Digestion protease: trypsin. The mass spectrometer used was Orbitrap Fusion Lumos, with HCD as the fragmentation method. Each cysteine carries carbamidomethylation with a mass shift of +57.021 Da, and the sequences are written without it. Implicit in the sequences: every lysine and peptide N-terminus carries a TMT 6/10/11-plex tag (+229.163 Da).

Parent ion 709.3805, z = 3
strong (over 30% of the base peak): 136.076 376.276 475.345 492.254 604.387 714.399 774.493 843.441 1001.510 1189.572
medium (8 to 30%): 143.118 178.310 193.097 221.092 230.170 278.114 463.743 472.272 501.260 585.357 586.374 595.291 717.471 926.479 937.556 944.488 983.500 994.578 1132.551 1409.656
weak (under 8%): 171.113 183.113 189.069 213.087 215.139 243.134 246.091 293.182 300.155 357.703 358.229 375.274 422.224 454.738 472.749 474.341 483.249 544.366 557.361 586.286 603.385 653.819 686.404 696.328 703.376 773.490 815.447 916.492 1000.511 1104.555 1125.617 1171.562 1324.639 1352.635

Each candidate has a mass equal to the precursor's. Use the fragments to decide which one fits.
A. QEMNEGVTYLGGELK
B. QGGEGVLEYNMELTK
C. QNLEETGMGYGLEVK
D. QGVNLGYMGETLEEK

Candidate C. Matched b and y ions stand at 2 for A, 3 for B, 19 for C and 2 for D.

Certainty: very strong, 99%
Marked peaks: immonium Y = 136.076, internal-GL-CO = 143.118, internal-GL = 171.113, internal-GM = 189.069, internal-GY-CO = 193.097, internal-LE-CO = 215.139, internal-GY = 221.092, intact tag = 230.170, internal-LE = 243.134, internal-GMG = 246.091, internal-GYG = 278.114, internal-GLE = 300.155, b1 = 358.229, y1 = 376.276, b2 = 472.272, y2 = 475.345, a3 = 557.361, b3 = 585.357, y3-H2O = 586.374, y3 = 604.387, a4 = 686.404, precursor-H2O+++ = 703.376, b4 = 714.399, y4 = 717.471, y5 = 774.493, a5 = 815.447, b5 = 843.441, a6 = 916.492, b6-H2O = 926.479, y6 = 937.556, b6 = 944.488, b7-H2O = 983.500, y7 = 994.578, b7 = 1001.510, a8 = 1104.555, y8 = 1125.617, b8 = 1132.551, b9-H2O = 1171.562, b9 = 1189.572, a10 = 1324.639, b10 = 1352.635, b11 = 1409.656